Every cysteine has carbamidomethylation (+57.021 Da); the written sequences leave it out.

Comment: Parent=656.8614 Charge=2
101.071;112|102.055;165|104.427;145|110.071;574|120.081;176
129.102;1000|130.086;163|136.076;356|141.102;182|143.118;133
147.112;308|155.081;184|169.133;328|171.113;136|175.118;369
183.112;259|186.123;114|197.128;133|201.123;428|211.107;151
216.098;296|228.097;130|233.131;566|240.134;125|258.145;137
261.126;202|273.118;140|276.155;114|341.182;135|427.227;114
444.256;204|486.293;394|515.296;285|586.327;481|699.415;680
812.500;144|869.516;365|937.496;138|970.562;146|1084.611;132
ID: EVNTGILAAPTAR
Est. probability: 99%
PTMs: none
Calculated mass: 1311.7147 Da
Mass error: -4.9 ppm
Share of listed intensity explained: 39%
Backbone bonds with an ion: 9 of 12
Organism: Bordetella bronchiseptica
Assignments: 102.055: a1, 175.118: y1, 201.123: a2, 211.107: b2-H2O, 240.134: internal-AAP, 273.118: internal-NTG, 341.182: internal-AAPT, 427.227: y4-NH3, 444.256: y4, 515.296: y5, 586.327: y6, 699.415: y7, 812.500: y8, 869.516: y9, 970.562: y10, 1084.611: y11

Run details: Source organism: Bordetella bronchiseptica. Enzyme: trypsin. Acquisition was done on Q Exactive.